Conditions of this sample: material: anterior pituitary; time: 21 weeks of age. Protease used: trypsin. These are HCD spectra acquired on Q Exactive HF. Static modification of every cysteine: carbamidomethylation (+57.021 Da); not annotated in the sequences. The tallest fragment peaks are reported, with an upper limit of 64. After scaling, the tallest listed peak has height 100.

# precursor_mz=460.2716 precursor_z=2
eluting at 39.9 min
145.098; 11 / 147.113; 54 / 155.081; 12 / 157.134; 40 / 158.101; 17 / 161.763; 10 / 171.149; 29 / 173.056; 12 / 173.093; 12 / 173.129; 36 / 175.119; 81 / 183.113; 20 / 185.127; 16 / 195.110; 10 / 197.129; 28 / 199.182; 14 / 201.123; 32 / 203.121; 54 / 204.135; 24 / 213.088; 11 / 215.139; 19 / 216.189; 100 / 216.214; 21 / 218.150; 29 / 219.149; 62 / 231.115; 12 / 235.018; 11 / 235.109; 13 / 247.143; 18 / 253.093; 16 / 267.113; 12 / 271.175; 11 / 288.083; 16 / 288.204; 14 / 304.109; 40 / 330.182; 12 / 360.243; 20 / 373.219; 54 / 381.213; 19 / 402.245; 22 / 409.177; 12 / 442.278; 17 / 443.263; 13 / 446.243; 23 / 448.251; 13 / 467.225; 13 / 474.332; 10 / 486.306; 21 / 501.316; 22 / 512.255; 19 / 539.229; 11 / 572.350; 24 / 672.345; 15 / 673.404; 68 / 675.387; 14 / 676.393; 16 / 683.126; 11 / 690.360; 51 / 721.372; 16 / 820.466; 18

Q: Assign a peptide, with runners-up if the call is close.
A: VFTAVLNR - 0.98

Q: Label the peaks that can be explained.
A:
y1 175.119
y3 402.245
y4 501.316
y5 572.350
y6 673.404
y7 820.466
b2 247.143
b3-H2O 330.182
a2 219.149

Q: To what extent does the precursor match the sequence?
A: Calculated m/z 460.2716 implies an error of -0.1 ppm.

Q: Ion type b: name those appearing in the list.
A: b2.